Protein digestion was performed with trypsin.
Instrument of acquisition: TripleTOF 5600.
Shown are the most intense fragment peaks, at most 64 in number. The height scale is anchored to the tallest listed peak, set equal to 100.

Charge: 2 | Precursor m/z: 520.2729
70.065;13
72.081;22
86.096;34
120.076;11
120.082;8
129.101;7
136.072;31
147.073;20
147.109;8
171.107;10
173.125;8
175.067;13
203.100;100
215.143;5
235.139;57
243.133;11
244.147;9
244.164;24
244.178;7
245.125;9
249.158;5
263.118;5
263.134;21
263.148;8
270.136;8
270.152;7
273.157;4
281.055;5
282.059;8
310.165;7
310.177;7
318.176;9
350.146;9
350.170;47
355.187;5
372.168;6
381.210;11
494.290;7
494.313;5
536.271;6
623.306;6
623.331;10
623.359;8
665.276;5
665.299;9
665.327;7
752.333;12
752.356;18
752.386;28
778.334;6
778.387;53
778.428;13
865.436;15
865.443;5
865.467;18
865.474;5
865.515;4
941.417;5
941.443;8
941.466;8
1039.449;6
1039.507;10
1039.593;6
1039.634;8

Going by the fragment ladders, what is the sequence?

The precursor appears at m/z 520.2729 with charge 2+; its neutral mass is 1038.531 Da.

y ions, from the C-terminus, starting at water plus a proton (19.018):
y1 147.109: +128.091 = K
y2 310.177: +163.068 = Y
y3 381.210: +71.033 = A
y4 494.290: +113.080 = L/I
y5 623.331: +129.041 = E
y6 752.386: +129.055 = E
y7 865.467: +113.081 = L/I
From the end of the y ladder to the whole peptide (MH+): 174.07 = possibly S + S

These steps get as far as [174.07]LEELAYK, leaving the gaps open. I and L are not distinguished.

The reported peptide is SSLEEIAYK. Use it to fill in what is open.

Gap 174.07 -> SS (174.064)
The whole peptide comes to 1038.523 Da, against 1038.531 measured.

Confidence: 99%
Identified fragments:
86.096: imm L/I
129.101: y1-H2O
136.072: imm Y
147.073: a2
147.109: y1
175.067: b2
270.152: b3-H2O
310.177: y2
381.210: y3
494.290: y4
623.331: y5
752.386: y6
865.467: y7
1039.507: precursor
Probable second peptide in the scan: VYLEYEPK (2+), giving y2 244.164, b2 263.134, y4 536.271, y5 665.299, y6 778.387, y7 941.443